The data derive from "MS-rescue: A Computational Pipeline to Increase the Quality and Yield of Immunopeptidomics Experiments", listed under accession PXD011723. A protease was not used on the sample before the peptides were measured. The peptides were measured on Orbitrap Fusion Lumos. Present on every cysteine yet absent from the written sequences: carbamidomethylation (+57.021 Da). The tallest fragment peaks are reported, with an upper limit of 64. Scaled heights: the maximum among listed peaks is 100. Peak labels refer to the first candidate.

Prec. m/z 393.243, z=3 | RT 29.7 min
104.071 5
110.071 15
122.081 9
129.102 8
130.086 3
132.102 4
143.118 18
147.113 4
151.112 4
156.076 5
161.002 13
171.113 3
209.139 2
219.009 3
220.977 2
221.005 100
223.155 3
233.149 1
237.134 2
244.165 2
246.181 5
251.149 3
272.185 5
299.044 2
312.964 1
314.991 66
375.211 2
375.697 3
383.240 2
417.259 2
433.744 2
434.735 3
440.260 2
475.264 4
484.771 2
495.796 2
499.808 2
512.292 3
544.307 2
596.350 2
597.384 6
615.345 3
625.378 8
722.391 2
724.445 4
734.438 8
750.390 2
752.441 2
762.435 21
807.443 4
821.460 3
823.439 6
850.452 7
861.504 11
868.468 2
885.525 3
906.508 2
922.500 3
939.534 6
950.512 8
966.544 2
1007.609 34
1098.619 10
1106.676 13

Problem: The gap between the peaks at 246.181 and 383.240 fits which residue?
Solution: Here the gap is 137.059, a match for histidine (H) with its residue mass of 137.059.

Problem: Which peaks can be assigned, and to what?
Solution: y1 +K 147.113; y2 +V 246.181; y3 +H 383.240; y8 1007.609; y9 +V 1106.676; b2 +AV 171.113; y1-H2O 129.102; y1-NH3 130.086; y8-NH3++ 495.796; a2 143.118; int LRNQ 512.292; immonium H 110.071

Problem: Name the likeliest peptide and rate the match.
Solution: AVLRNQIHVK
Probability correct: 0.98

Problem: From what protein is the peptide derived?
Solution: COP9 signalosome complex subunit 1 (GPS1, Q13098), residues 458 to 467.

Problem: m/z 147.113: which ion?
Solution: Identity of m/z 147.113: y1 - the last residue (K), charge 1+.

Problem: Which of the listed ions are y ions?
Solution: y1, y2, y3, y8 and y9.

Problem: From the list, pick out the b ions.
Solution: b2.